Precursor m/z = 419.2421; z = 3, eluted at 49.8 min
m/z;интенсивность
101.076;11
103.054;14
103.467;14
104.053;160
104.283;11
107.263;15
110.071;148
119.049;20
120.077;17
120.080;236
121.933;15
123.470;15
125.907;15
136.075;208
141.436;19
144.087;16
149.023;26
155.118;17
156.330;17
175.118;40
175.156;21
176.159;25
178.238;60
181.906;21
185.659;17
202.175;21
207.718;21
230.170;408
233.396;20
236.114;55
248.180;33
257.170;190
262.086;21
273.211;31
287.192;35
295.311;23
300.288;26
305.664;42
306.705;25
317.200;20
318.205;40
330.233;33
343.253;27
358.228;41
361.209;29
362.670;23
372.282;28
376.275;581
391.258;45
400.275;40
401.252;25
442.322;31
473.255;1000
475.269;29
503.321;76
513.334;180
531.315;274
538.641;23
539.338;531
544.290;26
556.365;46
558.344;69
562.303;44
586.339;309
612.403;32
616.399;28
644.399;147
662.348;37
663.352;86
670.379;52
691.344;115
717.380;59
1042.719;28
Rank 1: [TMT6plex]-GADIMYK[TMT6plex] (confident)
Monoisotopic mass: 1254.7048 Da
Mass error: -0.3 ppm
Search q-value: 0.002
Precursor neutral mass: 1254.704 Da
Peak assignments:
104.053: imm(M)
136.075: imm(Y)
230.170: tag ion
287.192: b1
330.233: a2
358.228: b2
376.275: y1
473.255: b3
539.338: y2
558.344: a4
586.339: b4
670.379: y3
717.380: b5

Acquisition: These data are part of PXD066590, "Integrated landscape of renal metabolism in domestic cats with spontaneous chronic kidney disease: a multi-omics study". This one is from Felis catus. Conditions of this sample: material: kidney medulla. Proteolysis: trypsin. Instrument used: Orbitrap Fusion Lumos.